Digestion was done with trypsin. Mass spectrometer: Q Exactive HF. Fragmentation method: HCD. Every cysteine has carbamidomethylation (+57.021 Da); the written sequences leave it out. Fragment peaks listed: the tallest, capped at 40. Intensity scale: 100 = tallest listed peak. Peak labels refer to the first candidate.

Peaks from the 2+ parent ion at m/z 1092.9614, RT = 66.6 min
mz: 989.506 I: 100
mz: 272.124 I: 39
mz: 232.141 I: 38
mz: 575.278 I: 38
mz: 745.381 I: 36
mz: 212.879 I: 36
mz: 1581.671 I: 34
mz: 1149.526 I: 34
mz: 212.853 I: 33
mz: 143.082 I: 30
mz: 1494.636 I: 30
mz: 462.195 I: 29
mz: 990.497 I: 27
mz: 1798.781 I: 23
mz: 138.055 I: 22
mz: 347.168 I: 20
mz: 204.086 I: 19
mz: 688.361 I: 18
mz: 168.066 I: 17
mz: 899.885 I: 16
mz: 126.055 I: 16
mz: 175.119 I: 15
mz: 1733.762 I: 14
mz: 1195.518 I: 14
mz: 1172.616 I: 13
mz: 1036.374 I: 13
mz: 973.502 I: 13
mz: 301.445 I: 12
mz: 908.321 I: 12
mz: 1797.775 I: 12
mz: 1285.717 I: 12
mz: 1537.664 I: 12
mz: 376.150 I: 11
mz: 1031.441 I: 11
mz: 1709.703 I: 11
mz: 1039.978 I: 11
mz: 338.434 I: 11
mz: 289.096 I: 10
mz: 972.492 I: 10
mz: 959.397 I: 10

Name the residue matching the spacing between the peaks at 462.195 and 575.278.
The interval measures 113.083 and matches leucine or isoleucine (L/I), residue mass 113.084.

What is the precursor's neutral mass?
2183.908 Da, found by subtracting 1.00728 from the m/z and multiplying the difference by 2.

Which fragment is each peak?
175.119 is y1 | 232.141 is y2 | 347.168 is y3 | 462.195 is y4 | 575.278 is y5 | 688.361 is y6 | 745.381 is y7 | 989.506 is y9 | 1149.526 is y10 | 1494.636 is y13 | 1581.671 is y14 | 1709.703 is y15 | 908.321 is b8 | 1036.374 is b9 | 972.492 is y9-NH3 | 289.096 is internal CQ | 973.502 is y9-NH3 isotope

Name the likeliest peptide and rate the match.
SLDCQSGCQCPFGLLDDGR (confident)

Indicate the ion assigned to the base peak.
At m/z 989.506 the ion is y9, which denotes the last 9 residues (PFGLLDDGR), charge 1+.

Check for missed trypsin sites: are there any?
Zero.